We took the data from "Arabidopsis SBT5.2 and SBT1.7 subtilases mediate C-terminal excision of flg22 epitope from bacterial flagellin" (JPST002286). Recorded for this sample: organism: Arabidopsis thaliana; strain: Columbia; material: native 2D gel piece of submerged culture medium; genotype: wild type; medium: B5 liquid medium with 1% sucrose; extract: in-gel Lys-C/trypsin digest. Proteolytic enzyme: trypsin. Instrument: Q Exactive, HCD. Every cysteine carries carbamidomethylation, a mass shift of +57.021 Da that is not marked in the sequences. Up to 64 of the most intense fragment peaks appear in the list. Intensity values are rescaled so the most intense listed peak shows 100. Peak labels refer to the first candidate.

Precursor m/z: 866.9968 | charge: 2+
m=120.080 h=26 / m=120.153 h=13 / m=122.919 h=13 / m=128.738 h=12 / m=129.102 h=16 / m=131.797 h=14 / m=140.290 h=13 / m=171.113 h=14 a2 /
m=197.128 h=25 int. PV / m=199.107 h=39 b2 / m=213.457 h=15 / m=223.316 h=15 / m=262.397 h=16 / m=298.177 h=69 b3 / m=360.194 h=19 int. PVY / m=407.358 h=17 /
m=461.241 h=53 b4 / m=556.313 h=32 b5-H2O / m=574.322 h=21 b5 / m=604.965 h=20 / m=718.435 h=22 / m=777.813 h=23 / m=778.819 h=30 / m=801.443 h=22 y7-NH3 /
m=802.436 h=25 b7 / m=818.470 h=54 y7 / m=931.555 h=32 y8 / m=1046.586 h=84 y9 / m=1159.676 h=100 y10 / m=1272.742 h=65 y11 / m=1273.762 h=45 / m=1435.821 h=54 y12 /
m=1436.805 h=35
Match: TPVYLLDITTLSQLR (confidence 0.99)
Modifications: none
Theoretical neutral mass: 1731.9771 Da
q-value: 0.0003
Residues whose order the peaks leave open: T1-P2, T9-R15